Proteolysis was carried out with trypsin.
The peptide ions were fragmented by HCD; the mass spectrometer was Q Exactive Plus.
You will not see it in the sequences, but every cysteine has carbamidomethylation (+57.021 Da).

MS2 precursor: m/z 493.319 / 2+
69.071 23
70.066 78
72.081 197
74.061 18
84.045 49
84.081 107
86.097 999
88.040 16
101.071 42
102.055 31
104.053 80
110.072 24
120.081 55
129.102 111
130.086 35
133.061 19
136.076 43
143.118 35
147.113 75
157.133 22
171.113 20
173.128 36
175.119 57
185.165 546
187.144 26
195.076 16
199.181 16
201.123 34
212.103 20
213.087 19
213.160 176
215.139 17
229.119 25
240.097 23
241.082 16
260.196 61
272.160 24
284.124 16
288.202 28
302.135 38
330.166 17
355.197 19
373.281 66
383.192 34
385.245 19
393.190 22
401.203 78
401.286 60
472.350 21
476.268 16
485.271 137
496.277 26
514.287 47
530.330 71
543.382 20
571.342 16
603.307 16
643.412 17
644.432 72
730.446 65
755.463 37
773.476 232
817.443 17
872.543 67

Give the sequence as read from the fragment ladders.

The neutral mass calculated from the precursor m/z 493.319 and charge 2+ is 984.623 Da.

y series, reading in from the C-terminus, initial value water plus a proton (19.018):
y1 147.113: +128.095 = K
y2 260.196: +113.083 = L/I
y3 373.281: +113.085 = L/I
y4 472.350: +99.069 = V
y5 543.382: +71.032 = A
y6 644.432: +101.050 = T
y7 773.476: +129.044 = E
y8 872.543: +99.067 = V
MH+ - last y ion: 113.09 = L/I

b series, reading in from the N-terminus, initial value a proton (1.007):
b2 213.160: +212.153 = a gap that could be L/I + V
b? 514.287: +301.127 = an unread stretch

IVETAVILK is the matched peptide, and its calculated mass is 984.622 Da. The ladders do not distinguish L from I.

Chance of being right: 99%
Fragment ions: 72.08 -> Imm-V | 74.06 -> Imm-T | 84.05 -> Imm-E-H2O | 84.08 -> Imm-K-NH3 | 86.10 -> Imm-L/I | 102.06 -> Imm-E | 129.10 -> y1-H2O | 130.09 -> y1-NH3 | 143.12 -> int(AV-CO) | 147.11 -> y1 | 171.11 -> int(AV) | 185.17 -> a2 | 201.12 -> int(VE-CO) | 213.16 -> b2 | 229.12 -> int(VE) | 260.20 -> y2 | 272.16 -> int(TAV) | 284.12 -> int(ETA-H2O) | 302.14 -> int(ETA) | 330.17 -> int(VET) | 373.28 -> y3 | 385.25 -> int(TAVI) | 401.20 -> int(VETA) | 472.35 -> y4 | 496.28 -> b5-H2O | 514.29 -> b5 | 543.38 -> y5 | 644.43 -> y6 | 755.46 -> y7-H2O | 773.48 -> y7 | 872.54 -> y8